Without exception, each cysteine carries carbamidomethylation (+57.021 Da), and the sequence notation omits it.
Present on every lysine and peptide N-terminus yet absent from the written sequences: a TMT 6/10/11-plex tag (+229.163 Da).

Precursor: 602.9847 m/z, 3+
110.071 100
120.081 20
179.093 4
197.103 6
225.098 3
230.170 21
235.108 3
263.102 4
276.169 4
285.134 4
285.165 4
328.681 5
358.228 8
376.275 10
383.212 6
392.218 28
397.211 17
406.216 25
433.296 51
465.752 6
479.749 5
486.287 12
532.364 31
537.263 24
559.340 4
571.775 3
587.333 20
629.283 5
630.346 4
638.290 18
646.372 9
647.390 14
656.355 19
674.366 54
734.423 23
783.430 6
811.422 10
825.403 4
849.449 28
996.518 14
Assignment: QQTSHFDSDVGK
Est. probability: 0.99
Next best: n/a
Modified residues: only the fixed ones
Calculated monoisotopic mass: 1805.9314 Da
Share of listed intensity explained: 90%
Bonds covered: 11 of 11
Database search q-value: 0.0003
Matched peaks: 110.07 imm H | 120.08 imm F | 197.10 int. SH-CO | 225.10 int. SH | 230.17 intact tag | 235.11 int. FD-CO | 263.10 int. FD | 285.13 int. HF | 358.23 b1+ | 376.28 y1+ | 397.21 b5-H2O++ | 406.22 b5++ | 433.30 y2+ | 479.75 b6++ | 486.29 b2+ | 532.36 y3+ | 537.26 b7++ | 559.34 a3+ | 571.78 b8-H2O++ | 587.33 b3+ | 629.28 b9-H2O++ | 638.29 b9++ | 646.37 a4+ | 647.39 y4+ | 656.36 b4-H2O+ | 674.37 b4+ | 734.42 y5+ | 783.43 a5+ | 811.42 b5+ | 849.45 y6+ | 996.52 y7+

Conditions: The analysed material came from Gallus gallus. Proteolytic enzyme: trypsin. Instrument: Q Exactive Plus; fragmentation: HCD.